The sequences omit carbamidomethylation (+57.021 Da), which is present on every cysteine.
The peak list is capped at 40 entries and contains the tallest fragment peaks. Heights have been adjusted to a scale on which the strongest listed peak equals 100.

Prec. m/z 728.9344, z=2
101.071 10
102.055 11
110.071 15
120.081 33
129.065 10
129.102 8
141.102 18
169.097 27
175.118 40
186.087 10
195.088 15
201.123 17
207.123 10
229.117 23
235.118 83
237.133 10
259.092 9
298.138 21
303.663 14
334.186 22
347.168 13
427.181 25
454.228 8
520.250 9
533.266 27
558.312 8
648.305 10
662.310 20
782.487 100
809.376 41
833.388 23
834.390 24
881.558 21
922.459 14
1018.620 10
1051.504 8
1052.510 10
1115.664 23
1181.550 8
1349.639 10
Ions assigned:
782.487: y7
175.118: y1
1115.664: y10
229.117: b2
334.186: int(PHV)
881.558: y8
201.123: a2
110.071: immonium H
102.055: a1
101.071: immonium Q
1018.620: y9
558.312: b5-H2O
Candidate: EVLPHVPLGVIQR
Est. probability: 99%
Lower-ranked matches: nothing close
Modifications: none
Formula: C67H113N19O17
Calculated monoisotopic mass: 1455.8562 Da
Explained intensity: 37%
Bonds covered: 6 of 12
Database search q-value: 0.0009
Source protein: Lipid droplet-regulating VLDL assembly factor AUP1 (AUP1, Q9Y679)
Residues: 306-318
Neutral mass: 1455.854 Da
Stretches of unproven order: E1-V2, P7-Q12
Likely interfering peptide: GHPDLQGQPAEEIFESVGDR [z=3] - b2 195.088, y3 347.168, b5 520.250, y5 533.266, b6 648.305, y6 662.310, y7 809.376, b8 833.388, y8 922.459, y9 1051.504

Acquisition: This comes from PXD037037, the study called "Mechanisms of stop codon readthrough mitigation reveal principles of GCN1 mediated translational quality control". Organisms in this study: Caenorhabditis elegans and Homo sapiens. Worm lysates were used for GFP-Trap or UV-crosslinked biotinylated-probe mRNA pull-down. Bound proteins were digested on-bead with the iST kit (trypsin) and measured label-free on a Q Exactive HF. The proteins underwent trypsin digestion. Data were collected with HCD fragmentation on Q Exactive HF.